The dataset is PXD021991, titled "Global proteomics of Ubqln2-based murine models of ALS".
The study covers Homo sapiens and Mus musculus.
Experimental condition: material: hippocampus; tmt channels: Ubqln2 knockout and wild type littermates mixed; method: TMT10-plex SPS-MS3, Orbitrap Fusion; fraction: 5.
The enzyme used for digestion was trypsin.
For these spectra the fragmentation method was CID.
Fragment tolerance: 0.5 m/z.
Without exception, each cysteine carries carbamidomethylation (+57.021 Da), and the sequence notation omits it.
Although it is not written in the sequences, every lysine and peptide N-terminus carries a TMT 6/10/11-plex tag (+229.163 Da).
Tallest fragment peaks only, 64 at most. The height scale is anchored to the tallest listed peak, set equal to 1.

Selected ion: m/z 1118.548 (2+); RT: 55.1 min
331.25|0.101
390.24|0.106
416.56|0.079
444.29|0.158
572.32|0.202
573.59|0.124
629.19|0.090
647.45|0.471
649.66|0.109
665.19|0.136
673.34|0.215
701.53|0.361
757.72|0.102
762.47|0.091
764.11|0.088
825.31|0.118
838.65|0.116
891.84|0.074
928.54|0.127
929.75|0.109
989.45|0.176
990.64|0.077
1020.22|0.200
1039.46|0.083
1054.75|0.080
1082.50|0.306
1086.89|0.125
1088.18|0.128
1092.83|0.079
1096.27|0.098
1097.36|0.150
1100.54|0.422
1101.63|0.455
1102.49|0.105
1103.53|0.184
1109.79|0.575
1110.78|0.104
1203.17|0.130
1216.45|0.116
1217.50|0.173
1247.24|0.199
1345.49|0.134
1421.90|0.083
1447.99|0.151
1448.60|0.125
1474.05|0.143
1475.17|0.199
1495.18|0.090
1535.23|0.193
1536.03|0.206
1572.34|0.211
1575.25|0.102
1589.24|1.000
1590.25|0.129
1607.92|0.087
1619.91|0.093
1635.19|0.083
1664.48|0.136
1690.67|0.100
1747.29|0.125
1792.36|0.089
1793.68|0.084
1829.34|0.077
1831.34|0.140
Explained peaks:
ion	m/z
y3	390.24
y6	647.45
y7	762.47
y9	1020.22
y13	1448.60
y15	1664.48
b1	331.25
b2	444.29
b3	572.32
b4	701.53
b7	989.45
b9	1216.45
b10	1345.49
b13	1690.67
a2	416.56
a4	673.34
prec-H2O++	1109.79
b7 M+1	990.64
Putative peptide: TIQESSNLNEEDTGVTNR (99%)
Modified residues: only the fixed ones
Elemental formula: C87[13C]4H151N26[15N]O38
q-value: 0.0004
Neutral mass: 2235.081 Da
Order not shown by the fragments: S6-N7, L8-N9, G14-V15, T16-R18